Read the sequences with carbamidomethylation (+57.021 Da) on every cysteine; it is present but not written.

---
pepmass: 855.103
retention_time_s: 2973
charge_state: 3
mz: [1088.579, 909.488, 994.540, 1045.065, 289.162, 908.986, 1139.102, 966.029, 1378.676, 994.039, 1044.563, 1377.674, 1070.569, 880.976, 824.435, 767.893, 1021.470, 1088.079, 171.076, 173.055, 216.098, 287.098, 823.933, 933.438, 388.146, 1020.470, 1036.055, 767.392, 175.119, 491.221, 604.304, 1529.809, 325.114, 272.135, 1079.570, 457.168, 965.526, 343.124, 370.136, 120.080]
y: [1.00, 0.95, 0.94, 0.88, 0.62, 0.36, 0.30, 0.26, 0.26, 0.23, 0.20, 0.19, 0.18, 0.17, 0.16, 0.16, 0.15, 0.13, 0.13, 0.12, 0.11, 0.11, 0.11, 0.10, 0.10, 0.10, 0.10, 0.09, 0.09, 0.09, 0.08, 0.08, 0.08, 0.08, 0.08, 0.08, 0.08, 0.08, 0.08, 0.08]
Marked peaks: 175.12: y1, 289.16: y2, 491.22: y4, 604.30: y5, 933.44: y9, 1020.47: y10, 1377.67: y13, 767.39: y14^2, 823.93: y15^2, 908.99: y17^2, 965.53: y18^2, 994.04: y19^2, 1044.56: y20^2, 1088.08: y21^2, 173.06: b2, 272.14: y2-NH3, 1036.06: y20-NH3^2, 1079.57: y21-NH3^2, 120.08: imm(F), 767.89: y14^2 M+1, 824.44: y15^2 M+1, 1378.68: y13 M+1
Best match: GDDTSTGLGLLRPFLSGSNALSDNR [90%]
PTMs: none
Chemical formula: C107H175N33O40
Monoisotopic mass: 2562.2674 Da
Backbone bonds with an ion: 15 of 24
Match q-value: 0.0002
Measured neutral mass: 2562.287 Da
Cleavage: one end was not made by the enzyme

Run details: The analysed material came from Prevotella intermedia ATCC 25611 = DSM 20706. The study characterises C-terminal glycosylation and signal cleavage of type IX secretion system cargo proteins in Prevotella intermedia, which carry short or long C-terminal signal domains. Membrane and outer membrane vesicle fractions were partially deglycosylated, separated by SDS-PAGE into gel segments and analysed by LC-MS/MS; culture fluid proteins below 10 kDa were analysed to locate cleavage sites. Sample details: strain: ATCC 25611; medium: brain-heart infusion and tryptic soy broth with hemin, vitamin K and cysteine; time: 24 h growth. Cleavage enzyme: trypsin. Measurements were performed with Orbitrap Fusion Lumos as the instrument.